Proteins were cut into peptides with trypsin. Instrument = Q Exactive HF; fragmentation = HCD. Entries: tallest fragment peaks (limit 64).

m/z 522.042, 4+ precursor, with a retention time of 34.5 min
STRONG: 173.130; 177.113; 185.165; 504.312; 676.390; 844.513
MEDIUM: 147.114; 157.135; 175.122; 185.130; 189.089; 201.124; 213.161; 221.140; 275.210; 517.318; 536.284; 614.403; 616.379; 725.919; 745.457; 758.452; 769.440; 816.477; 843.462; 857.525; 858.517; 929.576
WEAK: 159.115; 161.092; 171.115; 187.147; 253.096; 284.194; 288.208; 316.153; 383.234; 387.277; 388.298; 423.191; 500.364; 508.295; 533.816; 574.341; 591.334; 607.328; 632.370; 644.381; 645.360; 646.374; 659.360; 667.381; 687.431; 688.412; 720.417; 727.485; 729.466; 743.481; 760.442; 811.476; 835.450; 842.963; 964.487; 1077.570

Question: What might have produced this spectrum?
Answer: VISTM(ox)SVGIDHLALDEIKK
Match confidence: 0.99
Not ruled out: -

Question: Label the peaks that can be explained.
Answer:
147.114: y(1)
275.210: y(2)
388.298: y(3)
632.370: y(5)
745.457: y(6)
816.477: y(7)
929.576: y(8)
533.816: y(9)++
591.334: y(10)++
676.390: y(12)++
725.919: y(13)++
769.440: y(14)++
842.963: y(15)++
213.161: b(2)
667.381: y(12)-H2O++
760.442: y(14)-H2O++
383.234: b(4)-H2O
185.165: a(2)
843.462: y(15)++ isotope

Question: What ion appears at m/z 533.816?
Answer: The ion y(9)++ accounts for m/z 533.816: the last 9 residues (HLALDEIKK), charge 2+.